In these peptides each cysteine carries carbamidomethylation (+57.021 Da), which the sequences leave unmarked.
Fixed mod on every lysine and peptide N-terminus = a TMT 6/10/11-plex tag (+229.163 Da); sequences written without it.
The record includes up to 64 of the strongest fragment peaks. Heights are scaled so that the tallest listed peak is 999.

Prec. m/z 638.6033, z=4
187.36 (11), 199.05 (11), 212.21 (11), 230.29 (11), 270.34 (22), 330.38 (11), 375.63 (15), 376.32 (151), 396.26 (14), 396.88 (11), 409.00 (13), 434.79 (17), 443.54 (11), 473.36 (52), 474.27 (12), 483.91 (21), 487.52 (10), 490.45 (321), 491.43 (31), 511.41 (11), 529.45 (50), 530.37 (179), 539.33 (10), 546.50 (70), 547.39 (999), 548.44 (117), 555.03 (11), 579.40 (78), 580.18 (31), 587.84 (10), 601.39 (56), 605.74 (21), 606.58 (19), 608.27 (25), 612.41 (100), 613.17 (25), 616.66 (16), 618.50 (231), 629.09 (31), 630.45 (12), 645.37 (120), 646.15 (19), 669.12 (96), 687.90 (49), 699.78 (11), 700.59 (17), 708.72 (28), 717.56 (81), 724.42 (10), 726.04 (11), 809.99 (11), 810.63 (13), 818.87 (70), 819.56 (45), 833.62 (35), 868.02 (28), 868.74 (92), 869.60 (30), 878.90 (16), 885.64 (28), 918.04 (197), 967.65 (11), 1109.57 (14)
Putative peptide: IHLDCPGSTPDTIVVVAGNK
Probability correct: 99%
Modified residues: only the fixed ones
Formula: C106[13C]8H189N27[15N]2O34S
Theoretical neutral mass: 2550.3882 Da
Backbone bonds with an ion: 8 of 19
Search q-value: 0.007
Observed mass: 2550.384 Da
Residues the ladder does not order: I1-D4, C5-I13
Matched peaks:
y1	376.32
y2-NH3	473.36
y2-NH3 13C	474.27
y2	490.45
y2 13C	491.43
y3-H2O	529.45
y3-NH3	530.37
y3	547.39
y3 13C	548.44
y4-NH3	601.39
y4	618.50
b10-H2O(2+)	645.37
b4	708.72
y5	717.56
b13(2+)	818.87
y15-H2O(2+)	833.62
b14(2+)	868.74
b15(2+)	918.04

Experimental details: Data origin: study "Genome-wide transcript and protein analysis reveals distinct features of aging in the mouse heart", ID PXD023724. Taxonomy: Mus musculus. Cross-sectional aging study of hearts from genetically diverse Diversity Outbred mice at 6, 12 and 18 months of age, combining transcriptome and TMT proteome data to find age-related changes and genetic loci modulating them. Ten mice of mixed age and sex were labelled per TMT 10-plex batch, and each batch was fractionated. Experimental condition: strain: Diversity Outbred; material: heart; mixed in run: 10 mice of ages 6, 12 and 18 months, both sexes. The enzyme used for digestion was trypsin. Which instrument and fragmentation? Orbitrap Fusion and CID. Expect fragment mass errors of up to 0.5 m/z.